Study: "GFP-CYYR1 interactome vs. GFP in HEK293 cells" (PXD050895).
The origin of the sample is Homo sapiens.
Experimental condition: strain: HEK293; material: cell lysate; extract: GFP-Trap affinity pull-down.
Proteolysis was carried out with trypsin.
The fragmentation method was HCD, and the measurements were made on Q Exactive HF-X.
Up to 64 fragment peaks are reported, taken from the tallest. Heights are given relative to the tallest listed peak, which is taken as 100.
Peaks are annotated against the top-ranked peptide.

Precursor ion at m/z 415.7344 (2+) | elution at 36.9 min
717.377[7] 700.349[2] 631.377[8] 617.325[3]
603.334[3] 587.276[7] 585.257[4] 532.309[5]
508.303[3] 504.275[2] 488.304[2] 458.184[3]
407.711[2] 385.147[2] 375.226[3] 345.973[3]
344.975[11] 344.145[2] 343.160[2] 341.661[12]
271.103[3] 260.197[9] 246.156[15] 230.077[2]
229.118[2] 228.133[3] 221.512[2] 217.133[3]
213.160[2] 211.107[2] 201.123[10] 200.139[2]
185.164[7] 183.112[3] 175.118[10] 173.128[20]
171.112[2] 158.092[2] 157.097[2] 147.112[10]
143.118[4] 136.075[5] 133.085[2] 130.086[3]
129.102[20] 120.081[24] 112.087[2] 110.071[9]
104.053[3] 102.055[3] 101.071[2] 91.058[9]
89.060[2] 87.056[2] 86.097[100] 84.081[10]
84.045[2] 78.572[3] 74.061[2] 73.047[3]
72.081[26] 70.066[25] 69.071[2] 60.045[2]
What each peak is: 147.112 = y1 +K, 260.197 = y2 +L, 375.226 = y3 +D, 488.304 = y4 +L, 603.334 = y5 +D, 717.377 = y6 +N, 228.133 = b2 +IN, 343.160 = b3 +D, 129.102 = y1-18, 130.086 = y1-17, 700.349 = y6-17, 211.107 = b2-17, 200.139 = a2, 344.145 = int. DLD, 458.184 = int. NDLD, 84.081 = Imm-K-17, 86.097 = Imm-L/I, 87.056 = Imm-N
Top hit: INDLDLK
Match confidence: confident, 99%
Runners-up: n/a
Backbone bonds with an ion: 6 of 6
Source protein: Kinesin-like protein KIF1B (KIF1B, O60333)
Position in protein: 1083-1089
Species: Homo sapiens
Stretches of unproven order: none